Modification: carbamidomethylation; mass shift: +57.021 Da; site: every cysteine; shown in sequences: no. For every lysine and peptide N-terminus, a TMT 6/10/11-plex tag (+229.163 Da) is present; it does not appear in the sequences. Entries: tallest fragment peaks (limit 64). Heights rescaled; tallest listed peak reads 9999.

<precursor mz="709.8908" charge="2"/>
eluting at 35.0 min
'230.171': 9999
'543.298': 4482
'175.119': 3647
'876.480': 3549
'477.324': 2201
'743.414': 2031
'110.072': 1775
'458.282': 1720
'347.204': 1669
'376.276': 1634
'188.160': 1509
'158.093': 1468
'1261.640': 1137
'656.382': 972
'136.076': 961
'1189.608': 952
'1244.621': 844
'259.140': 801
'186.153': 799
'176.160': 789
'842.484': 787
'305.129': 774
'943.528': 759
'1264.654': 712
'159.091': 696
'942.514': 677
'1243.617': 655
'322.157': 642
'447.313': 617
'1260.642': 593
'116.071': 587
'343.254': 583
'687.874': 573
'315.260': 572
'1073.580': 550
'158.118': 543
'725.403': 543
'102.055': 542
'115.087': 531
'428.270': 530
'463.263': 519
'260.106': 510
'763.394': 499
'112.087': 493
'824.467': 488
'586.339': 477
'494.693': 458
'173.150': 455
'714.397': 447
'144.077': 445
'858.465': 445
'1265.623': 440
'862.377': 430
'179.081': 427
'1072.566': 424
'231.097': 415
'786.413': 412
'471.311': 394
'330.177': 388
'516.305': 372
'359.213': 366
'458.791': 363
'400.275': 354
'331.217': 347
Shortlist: {"PTDLSVTEATR": "99%"}
Chemical formula: C57[13C]4H104N15[15N]O22; Theoretical neutral mass: 1417.7616 Da; Precursor mass error: +3.9 ppm; Intensity explained: 53%; Backbone bonds with an ion: 8 of 10; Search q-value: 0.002; Source protein: Myomesin-1 (Myom1, Q62234); Protein's organism: Mus musculus; Peptide ends: one end was not made by the enzyme; Residues whose order the peaks leave open: P1-T2, A9-T10
Fragment ions: 230.171 whole tag, 543.298 b3, 175.119 y1, 876.480 y8, 743.414 b5, 347.204 y3, 158.093 y1-NH3, 656.382 b4, 259.140 y2-NH3, 842.484 b6, 943.528 b7, 725.403 b5-H2O, 102.055 imm. E, 428.270 b2, 763.394 y7, 112.087 imm. R-NH3, 824.467 b6-H2O, 858.465 y8-H2O, 1072.566 b8, 330.177 y3-NH3, 400.275 a2

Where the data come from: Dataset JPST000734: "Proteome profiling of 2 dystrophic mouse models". Sample origin: Mus musculus. Conditions of this sample: strain: C57BL/6 background; material: tibialis anterior muscle; health: mixed: healthy and Duchenne muscular dystrophy models; time: 80 weeks of age; multiplexed genotypes: wild type, mdx, mdx52 (3 mice each); fraction: IEF fraction 32. Enzymatic digestion was performed using trypsin. Acquired on Q Exactive with HCD.